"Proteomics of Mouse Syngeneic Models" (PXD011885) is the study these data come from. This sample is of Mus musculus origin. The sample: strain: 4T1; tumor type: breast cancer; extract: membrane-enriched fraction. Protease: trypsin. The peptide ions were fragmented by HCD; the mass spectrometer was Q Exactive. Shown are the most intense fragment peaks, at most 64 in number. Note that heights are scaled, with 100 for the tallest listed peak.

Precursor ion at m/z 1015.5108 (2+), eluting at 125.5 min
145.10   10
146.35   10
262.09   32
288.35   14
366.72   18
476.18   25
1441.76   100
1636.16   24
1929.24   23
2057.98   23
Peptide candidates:
  TC[Carbamidomethyl]VDLPQLLEEAEAAGVSK: 60%
Measured neutral mass: 2029.007 Da
Matched peaks:
| m/z | ion |
|---|---|
| 262.09 | b2 |
| 476.18 | b4 |
| 1441.76 | y14 |